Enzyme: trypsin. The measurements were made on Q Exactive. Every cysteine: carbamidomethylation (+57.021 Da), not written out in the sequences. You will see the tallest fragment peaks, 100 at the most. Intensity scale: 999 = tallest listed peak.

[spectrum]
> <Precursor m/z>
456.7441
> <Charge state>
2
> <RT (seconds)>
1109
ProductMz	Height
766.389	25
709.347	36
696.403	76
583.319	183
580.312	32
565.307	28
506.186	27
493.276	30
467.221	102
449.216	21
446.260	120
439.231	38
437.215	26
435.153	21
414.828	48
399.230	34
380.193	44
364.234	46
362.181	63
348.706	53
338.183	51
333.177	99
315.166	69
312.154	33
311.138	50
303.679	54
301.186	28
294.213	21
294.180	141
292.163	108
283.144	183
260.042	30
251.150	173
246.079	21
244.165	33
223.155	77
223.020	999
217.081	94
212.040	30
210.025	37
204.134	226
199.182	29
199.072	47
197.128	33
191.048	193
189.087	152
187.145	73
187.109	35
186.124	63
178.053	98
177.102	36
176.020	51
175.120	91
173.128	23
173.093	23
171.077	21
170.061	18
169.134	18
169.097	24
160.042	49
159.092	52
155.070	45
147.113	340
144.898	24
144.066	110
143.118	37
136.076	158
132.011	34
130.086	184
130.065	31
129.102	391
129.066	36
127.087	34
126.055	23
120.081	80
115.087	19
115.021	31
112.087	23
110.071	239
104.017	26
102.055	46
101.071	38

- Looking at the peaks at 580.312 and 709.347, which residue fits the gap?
  A difference of 129.035 is observed; it matches glutamate (E), residue mass 129.043.

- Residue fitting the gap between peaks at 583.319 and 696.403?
  A gap of 113.084 fits leucine or isoleucine (L/I), residue mass 113.084.

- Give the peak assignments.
  y1 +K (147.113), y2 +G (204.134), y3 +E (333.177), y4 +L (446.260), y5 +H (583.319), y5^2 (292.163), y6 +L (696.403), y6^2 (348.706), y7^2 +T (399.230), b2 +DT (217.081), b4 +LH (467.221), b5 +L (580.312), b6 +E (709.347), y1-18 (129.102), y1-17 (130.086), y2-18 (186.124), y2-17 (187.109), y3-18 (315.166), y5-18 (565.307), b2-18 (199.072), b3-18 (312.154), b4-18 (449.216), a2 (189.087), a4 (439.231), int HLE-18 (362.181), int LHL (364.234), int HLE (380.193), int HLEG (437.215), int LHLE (493.276), imm. E (102.055), imm. H (110.071)

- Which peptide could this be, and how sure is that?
  1) DTLHLEGK: 99%

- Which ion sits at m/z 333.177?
  The ion y3 accounts for m/z 333.177: the last 3 residues (EGK), charge 1+.

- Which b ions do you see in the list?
  b2, b4, b5 and b6.